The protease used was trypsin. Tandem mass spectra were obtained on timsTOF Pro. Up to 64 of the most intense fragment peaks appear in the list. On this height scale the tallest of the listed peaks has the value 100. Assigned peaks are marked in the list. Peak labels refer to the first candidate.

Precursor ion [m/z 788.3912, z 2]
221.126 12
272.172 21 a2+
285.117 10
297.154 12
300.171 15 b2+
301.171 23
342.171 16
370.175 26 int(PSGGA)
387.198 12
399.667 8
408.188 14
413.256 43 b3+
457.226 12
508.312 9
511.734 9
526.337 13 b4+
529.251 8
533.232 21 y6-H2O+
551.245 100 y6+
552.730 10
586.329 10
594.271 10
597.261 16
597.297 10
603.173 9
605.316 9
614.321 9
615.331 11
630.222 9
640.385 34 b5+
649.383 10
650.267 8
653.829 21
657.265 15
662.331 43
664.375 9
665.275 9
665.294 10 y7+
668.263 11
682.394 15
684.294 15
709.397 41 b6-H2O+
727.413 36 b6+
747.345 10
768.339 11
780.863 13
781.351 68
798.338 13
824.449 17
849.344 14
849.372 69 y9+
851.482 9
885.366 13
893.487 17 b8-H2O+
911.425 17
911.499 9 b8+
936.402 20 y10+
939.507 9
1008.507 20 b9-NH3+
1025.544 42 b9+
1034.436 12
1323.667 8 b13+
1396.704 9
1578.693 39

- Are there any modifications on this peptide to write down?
  No, nothing to report.

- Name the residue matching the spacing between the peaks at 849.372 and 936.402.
  Gap 87.030: serine (S), residue mass 87.032.

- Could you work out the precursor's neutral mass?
  1574.768 Da, which is the difference m/z − 1.00728 multiplied by 2.

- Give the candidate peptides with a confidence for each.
  1. WLIINSPSNPSGGAY, probability 99%

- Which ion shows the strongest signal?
  The peak at m/z 551.245 is y6+: the last 6 residues (PSGGAY), charge 1+.

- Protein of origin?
  Aminotransferase (CCNA_01603, A0A0H3C8I0), residues 167 to 181.

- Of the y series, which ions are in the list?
  y6, y7, y9 and y10.